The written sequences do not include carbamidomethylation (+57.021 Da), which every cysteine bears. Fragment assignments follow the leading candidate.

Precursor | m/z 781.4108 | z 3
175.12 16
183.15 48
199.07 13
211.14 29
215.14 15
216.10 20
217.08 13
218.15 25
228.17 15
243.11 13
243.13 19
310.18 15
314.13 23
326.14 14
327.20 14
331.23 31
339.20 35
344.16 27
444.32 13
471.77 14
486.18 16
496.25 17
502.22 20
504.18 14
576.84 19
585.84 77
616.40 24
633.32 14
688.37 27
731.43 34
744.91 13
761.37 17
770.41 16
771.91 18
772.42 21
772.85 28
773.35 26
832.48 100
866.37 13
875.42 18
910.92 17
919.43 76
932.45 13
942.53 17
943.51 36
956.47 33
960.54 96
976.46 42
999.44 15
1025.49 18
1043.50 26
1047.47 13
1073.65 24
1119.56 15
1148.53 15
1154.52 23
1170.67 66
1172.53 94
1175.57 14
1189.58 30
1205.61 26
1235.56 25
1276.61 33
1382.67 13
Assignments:
ion	m/z
int ES-H2O	199.07
b2-NH3	211.14
int ES	217.08
y2	218.15
b2	228.17
int SEP	314.13
y3	331.23
int PLQ	339.20
y4	444.32
y9-H2O^2	471.77
y11-H2O^2	576.84
y11^2	585.84
y6	616.40
y7	731.43
b7	770.41
y8	832.48
y9-H2O	942.53
y9-NH3	943.51
b9	956.47
y9	960.54
b10-H2O	1025.49
b10	1043.50
y11	1170.67
b11	1172.53
b13	1382.67
Proposed sequence: VKAVNEEGESEPLQTDTAILAK
Confidence: 99%
Modified residues: none
Monoisotopic mass: 2341.2013 Da
Precursor error: +4.0 ppm
Bond coverage: 12 of 21
Precursor neutral mass: 2341.211 Da
Stretches of unproven order: V1-K2, A3-E7, G8-E9, P12-L13, T17-A18, A21-K22
Further peaks fit a co-eluting peptide: AGNTCPSETFSGGVTNGAHWYK/3 at m/z 781.01, with b3 243.11, y2 310.18, b4 344.16, y3 496.25, b5 504.18, y4 633.32, y6 761.37, y7 875.42, y8 976.46, y11 1189.58, y12 1276.61

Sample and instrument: Taxon: Nasonia vitripennis. Proteins were subjected to digestion with trypsin. Data acquired on Q Exactive HF.